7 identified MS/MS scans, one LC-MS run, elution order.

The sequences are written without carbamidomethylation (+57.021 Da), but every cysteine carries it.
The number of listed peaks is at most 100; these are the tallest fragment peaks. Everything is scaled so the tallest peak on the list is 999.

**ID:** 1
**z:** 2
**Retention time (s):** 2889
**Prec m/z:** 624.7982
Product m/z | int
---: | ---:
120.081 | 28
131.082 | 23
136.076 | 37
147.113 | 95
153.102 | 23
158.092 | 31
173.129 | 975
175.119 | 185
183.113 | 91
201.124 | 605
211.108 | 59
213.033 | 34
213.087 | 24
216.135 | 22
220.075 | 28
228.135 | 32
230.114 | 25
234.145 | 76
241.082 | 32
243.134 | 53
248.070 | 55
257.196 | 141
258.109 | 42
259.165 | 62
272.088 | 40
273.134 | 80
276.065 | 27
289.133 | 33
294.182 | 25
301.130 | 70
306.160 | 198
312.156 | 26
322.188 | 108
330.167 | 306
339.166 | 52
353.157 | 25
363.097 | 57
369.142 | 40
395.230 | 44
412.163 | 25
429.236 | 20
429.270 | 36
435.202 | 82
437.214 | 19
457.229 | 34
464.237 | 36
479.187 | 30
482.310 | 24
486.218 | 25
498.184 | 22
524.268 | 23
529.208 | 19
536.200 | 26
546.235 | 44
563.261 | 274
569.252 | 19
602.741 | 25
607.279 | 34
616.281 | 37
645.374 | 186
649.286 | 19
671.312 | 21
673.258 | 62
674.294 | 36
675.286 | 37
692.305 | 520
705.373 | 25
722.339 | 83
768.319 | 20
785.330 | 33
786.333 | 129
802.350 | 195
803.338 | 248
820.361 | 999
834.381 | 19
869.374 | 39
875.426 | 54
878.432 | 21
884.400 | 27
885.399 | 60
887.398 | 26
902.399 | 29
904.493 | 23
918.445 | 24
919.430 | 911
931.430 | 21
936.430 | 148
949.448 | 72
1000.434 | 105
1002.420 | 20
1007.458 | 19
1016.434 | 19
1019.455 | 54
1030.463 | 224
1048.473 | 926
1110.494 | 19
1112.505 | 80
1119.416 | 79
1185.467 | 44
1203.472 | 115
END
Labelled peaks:
y6	820.361
a2	173.129
y8	1048.473
y7	919.430
b2	201.124
y5	692.305
b3	330.167
y4	563.261
y6-NH3	803.338
y8-H2O	1030.463
y2	306.160
y6-H2O	802.350
y1	175.119
b2-H2O	183.113
y3	435.202
int(LE)	243.134
y4-NH3	546.235
int(QE)	258.109
parent-NH3²⁺	616.281
y5-H2O	674.294
y2-NH3	289.133
int(VQ)	228.135
y1-NH3	158.092
y7-NH3	902.399
b3-H2O	312.156
int(EVQE)	486.218
int(QE-CO)	230.114
b4	429.236
Peptide call: SLEVQEQEMR
P(correct): 0.99
Error: +0.2 ppm
Further peaks fit a co-eluting peptide: SCDVDM(ox)ETFK, 2+, precursor 624.25. Ions: y1 147.113, b2 248.070, y2 294.182, b3 363.097, y3 395.230, y4 524.268, y5 671.312, y6 786.333, y7 885.399, y8 1000.434

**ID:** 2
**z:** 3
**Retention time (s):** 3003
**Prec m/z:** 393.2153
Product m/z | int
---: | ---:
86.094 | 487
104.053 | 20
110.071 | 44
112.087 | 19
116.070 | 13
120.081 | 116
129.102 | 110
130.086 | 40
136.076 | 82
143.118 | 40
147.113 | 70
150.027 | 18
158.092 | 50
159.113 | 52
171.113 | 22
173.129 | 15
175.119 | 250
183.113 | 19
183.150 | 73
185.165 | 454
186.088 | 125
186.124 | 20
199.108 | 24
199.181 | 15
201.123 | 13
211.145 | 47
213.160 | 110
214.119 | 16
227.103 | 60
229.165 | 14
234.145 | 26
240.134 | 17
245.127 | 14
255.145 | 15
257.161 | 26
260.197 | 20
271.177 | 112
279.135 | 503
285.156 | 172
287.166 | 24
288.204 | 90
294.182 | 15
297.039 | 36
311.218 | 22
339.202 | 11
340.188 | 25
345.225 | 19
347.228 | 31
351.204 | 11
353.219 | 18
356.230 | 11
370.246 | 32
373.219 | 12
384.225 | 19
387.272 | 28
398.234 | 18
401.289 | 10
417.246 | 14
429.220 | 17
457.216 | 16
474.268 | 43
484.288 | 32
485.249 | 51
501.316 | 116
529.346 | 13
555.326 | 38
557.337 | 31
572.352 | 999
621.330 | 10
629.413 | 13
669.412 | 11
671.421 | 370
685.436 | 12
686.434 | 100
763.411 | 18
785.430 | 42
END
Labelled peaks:
y1	175.119
imm(F)	120.081
y2-NH3	271.177
y2	288.204
y1-NH3	158.092
y4	474.268
imm(R-NH3)	112.087
y3	417.246
y5	621.330
Peptide call: KIGSGNFGELR
P(correct): 0.95
Error: -0.9 ppm

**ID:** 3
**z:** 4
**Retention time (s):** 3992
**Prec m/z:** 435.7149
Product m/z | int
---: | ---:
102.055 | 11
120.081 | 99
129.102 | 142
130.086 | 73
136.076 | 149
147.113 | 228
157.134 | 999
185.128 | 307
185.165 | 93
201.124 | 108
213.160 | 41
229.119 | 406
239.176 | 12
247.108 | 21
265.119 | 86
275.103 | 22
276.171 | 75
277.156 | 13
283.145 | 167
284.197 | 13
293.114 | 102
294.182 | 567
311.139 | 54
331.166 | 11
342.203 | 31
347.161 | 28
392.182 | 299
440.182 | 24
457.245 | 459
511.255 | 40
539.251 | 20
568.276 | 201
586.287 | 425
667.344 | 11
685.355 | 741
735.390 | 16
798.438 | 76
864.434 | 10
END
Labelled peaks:
b2	229.119
imm(Y)	136.076
a2	201.124
imm(F)	120.081
y5	735.390
imm(E)	102.055
y6	864.434
Peptide call: VEFEENKEYHLFR
P(correct): 0.90
Error: -0.6 ppm

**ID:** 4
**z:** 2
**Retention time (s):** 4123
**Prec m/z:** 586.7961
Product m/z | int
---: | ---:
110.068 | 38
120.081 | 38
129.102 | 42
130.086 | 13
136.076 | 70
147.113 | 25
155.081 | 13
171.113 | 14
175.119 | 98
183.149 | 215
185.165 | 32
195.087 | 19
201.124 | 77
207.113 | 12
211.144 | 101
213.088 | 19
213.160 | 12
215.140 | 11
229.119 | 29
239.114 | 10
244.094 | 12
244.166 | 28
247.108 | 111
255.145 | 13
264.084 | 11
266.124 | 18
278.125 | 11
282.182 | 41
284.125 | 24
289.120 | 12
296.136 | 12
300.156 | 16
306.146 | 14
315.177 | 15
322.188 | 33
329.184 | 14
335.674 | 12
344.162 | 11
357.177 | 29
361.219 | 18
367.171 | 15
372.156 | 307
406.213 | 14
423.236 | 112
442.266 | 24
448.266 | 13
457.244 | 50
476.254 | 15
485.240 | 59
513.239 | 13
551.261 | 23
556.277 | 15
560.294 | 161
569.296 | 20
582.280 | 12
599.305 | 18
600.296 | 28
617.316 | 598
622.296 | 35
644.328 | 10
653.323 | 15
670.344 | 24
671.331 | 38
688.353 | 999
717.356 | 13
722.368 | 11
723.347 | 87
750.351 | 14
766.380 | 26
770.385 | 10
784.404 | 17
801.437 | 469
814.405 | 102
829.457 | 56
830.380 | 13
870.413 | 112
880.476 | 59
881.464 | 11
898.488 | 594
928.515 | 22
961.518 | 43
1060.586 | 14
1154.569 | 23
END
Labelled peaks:
y6	688.353
y5	617.316
y8	898.488
y7	801.437
b3	372.156
int(PL-CO)	183.149
y4	560.294
y3	423.236
a2	247.108
int(PL)	211.144
y1	175.119
imm(Y)	136.076
y8-H2O	880.476
b4	485.240
a4	457.244
int(PLA)	282.182
imm(F)	120.081
y6-NH3	671.331
y2	322.188
y6-H2O	670.344
int(GH)	195.087
int(AGH)	266.124
y5-H2O	599.305
y7-NH3	784.404
y5-H2O²⁺	300.156
b7-NH3²⁺	367.171
b5	556.277
b7	750.351
y3-NH3	406.213
int(GHT)	296.136
y6-H2O²⁺	335.674
int(GHT-H2O)	278.125
a3	344.162
y8-NH3	881.464
int(HT)	239.114
Peptide call: (pyro)-QYPLAGHTFR
P(correct): 0.99
Error: +0.2 ppm

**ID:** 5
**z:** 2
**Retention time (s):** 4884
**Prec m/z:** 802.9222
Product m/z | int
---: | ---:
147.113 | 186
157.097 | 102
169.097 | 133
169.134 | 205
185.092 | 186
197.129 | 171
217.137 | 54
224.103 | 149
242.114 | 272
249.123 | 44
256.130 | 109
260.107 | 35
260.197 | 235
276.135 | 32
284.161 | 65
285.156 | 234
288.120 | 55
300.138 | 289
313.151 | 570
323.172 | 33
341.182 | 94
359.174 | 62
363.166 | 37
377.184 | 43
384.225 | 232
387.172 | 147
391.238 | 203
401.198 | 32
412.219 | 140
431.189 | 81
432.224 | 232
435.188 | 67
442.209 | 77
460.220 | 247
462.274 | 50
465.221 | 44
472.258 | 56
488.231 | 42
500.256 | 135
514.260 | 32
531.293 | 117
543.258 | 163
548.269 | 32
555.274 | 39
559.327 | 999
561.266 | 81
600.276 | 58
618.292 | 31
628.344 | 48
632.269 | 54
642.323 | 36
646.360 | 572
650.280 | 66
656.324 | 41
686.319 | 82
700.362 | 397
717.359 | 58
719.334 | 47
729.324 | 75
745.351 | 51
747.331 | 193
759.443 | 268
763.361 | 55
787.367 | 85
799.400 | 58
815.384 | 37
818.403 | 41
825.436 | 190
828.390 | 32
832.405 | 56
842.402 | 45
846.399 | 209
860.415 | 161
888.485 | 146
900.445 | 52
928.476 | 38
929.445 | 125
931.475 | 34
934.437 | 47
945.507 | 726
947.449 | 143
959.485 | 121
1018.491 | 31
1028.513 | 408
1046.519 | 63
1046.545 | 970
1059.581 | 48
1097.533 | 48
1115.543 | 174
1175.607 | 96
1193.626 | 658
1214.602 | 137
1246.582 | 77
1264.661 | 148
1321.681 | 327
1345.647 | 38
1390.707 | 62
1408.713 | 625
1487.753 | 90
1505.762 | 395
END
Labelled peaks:
y5	559.327
y9	945.507
y11	1193.626
y14	1408.713
y6	646.360
int(PSGA)	313.151
b11-H2O	1028.513
y15	1505.762
y13	1321.681
int(PAM)	300.138
int(PSG)	242.114
y7	759.443
int(PSGAF)	460.220
y2	260.197
a5	384.225
b9	846.399
a2	169.134
y3	391.238
int(PS)	185.092
y1	147.113
b2	197.129
int(PSG-H2O)	224.103
y12	1264.661
int(SPAM)	387.172
y8	888.485
b5	412.219
b13	1214.602
int(PA)	169.097
b10	959.485
int(SPA)	256.130
int(PS-CO)	157.097
y11-H2O	1175.607
b4	341.182
y15-H2O	1487.753
int(PSGAFT)	561.266
int(FTGE)	435.188
b3	284.161
b11	1046.519
y14-H2O	1390.707
b8	717.359
int(TGE)	288.120
y4	462.274
y6-H2O	628.344
int(FT)	249.123
int(GAFT)	377.184
a9	818.403
y9-NH3	928.476
b14	1345.647
int(SGAF)	363.166
b7-H2O	642.323
b4-H2O	323.172
b9-H2O	828.390
int(GAF)	276.135
Peptide call: VPSGAFTGEISPAMIK
P(correct): 0.99
Error: +1.2 ppm

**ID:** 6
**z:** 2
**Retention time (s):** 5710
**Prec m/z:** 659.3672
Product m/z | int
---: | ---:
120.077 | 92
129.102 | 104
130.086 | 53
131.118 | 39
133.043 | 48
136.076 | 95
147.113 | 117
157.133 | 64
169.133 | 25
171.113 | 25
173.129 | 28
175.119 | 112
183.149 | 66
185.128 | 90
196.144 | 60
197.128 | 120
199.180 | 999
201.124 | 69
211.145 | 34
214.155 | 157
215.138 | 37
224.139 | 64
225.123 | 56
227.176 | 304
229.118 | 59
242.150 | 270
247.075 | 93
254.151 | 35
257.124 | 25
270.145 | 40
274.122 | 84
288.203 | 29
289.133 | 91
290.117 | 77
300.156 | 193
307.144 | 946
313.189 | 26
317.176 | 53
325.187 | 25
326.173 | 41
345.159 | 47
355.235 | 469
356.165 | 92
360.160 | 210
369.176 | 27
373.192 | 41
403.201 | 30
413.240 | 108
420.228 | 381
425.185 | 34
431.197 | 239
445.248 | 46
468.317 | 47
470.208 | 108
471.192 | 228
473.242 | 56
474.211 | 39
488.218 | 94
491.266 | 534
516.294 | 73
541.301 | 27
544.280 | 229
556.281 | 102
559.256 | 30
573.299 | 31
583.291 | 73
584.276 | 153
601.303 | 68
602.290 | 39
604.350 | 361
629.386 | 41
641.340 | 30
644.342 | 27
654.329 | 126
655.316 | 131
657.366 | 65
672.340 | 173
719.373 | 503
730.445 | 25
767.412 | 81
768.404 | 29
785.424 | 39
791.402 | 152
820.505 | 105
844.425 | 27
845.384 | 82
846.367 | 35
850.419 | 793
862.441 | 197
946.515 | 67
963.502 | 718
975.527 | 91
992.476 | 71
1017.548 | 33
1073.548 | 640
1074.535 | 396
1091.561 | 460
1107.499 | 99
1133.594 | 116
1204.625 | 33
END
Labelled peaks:
a2	199.180
y2	307.144
y7	850.419
y8	963.502
y9-H2O	1073.548
y4	491.266
y6	719.373
b3	355.235
y9	1091.561
y9-NH3	1074.535
y3	420.228
y5	604.350
b2	227.176
int(IQ)	242.150
int(MDIA)	431.197
int(LMD)	360.160
int(DIA)	300.156
int(IQ-CO)	214.155
y1	147.113
int(DIAI)	413.240
y1-H2O	129.102
int(QLMD)	488.218
int(MD)	247.075
y2-H2O	289.133
int(IA)	185.128
int(IC)	274.122
y2-NH3	290.117
int(DI-CO)	201.124
int(IA-CO)	157.133
int(DI)	229.118
int(LMDI)	473.242
y1-NH3	130.086
imm(C(cam))	133.043
int(AIC)	345.159
b4	468.317
int(QLM)	373.192
y3-NH3	403.201
Peptide call: LIQLMDIAICK
P(correct): 0.99
Error: +0.2 ppm

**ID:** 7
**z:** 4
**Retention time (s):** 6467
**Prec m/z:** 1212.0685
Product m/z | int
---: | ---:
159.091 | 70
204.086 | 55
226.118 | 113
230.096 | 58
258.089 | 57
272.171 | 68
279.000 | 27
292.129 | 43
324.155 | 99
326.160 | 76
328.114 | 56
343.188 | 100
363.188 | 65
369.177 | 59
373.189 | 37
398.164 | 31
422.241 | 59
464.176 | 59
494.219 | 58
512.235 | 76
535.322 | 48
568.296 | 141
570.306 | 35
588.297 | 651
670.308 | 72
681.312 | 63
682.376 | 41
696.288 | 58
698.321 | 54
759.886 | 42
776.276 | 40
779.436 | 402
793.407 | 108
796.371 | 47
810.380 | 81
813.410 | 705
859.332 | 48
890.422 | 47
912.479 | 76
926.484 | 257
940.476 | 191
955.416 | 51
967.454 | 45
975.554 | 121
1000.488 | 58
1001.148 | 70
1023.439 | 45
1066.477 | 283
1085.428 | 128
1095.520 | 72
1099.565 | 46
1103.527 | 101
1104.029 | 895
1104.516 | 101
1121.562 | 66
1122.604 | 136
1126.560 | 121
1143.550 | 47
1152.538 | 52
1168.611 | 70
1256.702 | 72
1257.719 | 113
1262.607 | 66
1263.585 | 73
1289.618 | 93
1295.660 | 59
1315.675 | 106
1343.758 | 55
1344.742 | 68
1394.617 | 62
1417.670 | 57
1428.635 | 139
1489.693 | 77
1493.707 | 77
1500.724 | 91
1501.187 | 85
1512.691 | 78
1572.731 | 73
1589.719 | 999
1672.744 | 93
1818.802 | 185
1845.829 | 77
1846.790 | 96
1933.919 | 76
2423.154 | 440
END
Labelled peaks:
b12	1589.719
y7	813.410
y5	588.297
y8	926.484
b7	940.476
a14	1818.802
b4	568.296
b8	1126.560
int(PQ)	226.118
b6	793.407
y11	1315.675
b2	343.188
int(PPE)	324.155
b14	1846.790
b9	1289.618
a7	912.479
int(PPEST)	512.235
b2-NH3	326.160
y16	1933.919
b12-NH3	1572.731
y10	1168.611
imm(W)	159.091
y3	363.188
int(YQGD)	464.176
int(PVGD)	369.177
int(PC-CO)	230.096
y26³⁺	1000.488
int(PC)	258.089
b10	1417.670
int(DPD)	328.114
y7-NH3	796.371
int(YQ)	292.129
int(QGDP)	398.164
Peptide call: WRPQPQFWYQGDPCPPESTWPVGDPDDYKFEILPQPQSEK
P(correct): 0.90
Error: +3.4 ppm

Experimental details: Experimental condition: organism: Cuerna striata; material: spermatostyles (pooled from several males); extract: SDS-PAGE gel slice, in-gel tryptic digest; fraction: gel slice 4. Cleaved with trypsin. Source instrument: Orbitrap Fusion Lumos.